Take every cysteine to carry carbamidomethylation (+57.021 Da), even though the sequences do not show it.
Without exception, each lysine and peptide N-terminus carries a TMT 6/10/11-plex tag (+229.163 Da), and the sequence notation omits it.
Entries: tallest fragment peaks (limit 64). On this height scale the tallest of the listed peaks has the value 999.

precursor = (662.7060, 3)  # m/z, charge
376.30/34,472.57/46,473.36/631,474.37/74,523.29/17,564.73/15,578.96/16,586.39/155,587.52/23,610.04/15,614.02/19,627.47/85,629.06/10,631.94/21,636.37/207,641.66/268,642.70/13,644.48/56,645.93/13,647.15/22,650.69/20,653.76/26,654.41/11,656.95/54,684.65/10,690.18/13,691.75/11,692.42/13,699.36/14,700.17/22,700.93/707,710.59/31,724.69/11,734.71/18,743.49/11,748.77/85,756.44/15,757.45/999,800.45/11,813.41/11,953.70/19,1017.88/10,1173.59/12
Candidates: {"NSGSGNADLQNLLPK": 0.90}
PTMs: only the fixed ones
Error: +0.7 ppm
Share of listed intensity explained: 72%
Backbone bonds with an ion: 4 of 14
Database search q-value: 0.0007
Species: Mus musculus
Stretches of unproven order: N1-N11
Marked peaks: 376.30 is y1; 473.36 is y2; 474.37 is y2 M+1; 586.39 is y3; 644.48 is b11^2; 656.95 is parent-H2O^3; 700.93 is b12^2; 748.77 is b13-H2O^2 or b13-NH3^2; 757.45 is b13^2

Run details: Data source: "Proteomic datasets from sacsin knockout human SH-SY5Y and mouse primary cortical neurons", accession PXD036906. The biological material was derived from Mus musculus. Digest: trypsin. MS2 fragmentation method: CID. MS2 resolution: low (0.5 m/z tolerance).